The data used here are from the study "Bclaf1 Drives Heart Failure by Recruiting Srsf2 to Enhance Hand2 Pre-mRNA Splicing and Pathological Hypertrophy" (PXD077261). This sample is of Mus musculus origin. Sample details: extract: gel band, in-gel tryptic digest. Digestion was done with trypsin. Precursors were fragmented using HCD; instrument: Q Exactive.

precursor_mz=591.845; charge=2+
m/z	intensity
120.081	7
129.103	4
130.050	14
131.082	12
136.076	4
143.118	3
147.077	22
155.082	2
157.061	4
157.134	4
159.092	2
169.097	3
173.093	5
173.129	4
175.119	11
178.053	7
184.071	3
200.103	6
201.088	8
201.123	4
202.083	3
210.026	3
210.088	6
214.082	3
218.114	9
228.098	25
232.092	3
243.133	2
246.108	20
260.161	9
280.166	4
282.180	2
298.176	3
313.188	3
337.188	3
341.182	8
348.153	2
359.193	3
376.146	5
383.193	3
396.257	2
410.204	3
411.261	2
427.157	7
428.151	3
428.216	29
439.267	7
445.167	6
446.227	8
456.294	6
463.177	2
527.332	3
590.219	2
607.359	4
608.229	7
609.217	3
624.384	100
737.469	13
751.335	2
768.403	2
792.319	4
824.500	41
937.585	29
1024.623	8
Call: [+57.0215]-TSLSLPAPAIR [85%]
Formula: C52H91N15O16 | Calculated monoisotopic mass: 1181.6768 Da | Explained intensity: 67% | Bonds covered: 8 of 10 | From protein: Phospholipid phosphatase 3 (Plpp3, Q99JY8) | Location: 283-293 | Protein's organism: Mus musculus | Measured neutral mass: 1181.675 Da | Order not shown by the fragments: P8-I10
What each peak is: 175.119 -> y1 | 456.294 -> y4 | 527.332 -> y5 | 624.384 -> y6 | 737.469 -> y7 | 824.500 -> y8 | 937.585 -> y9 | 1024.623 -> y10 | 246.108 -> b2 | 359.193 -> b3 | 446.227 -> b4 | 439.267 -> y4-NH3 | 607.359 -> y6-NH3 | 228.098 -> b2-H2O | 341.182 -> b3-H2O | 428.216 -> b4-H2O | 131.082 -> a1 | 218.114 -> a2 | 169.097 -> int PA | 173.129 -> int SL-CO | 201.123 -> int SL | 280.166 -> int SLP-H2O | 282.180 -> int LPA | 298.176 -> int SLP | 337.188 -> int PAPA | 411.261 -> int LSLP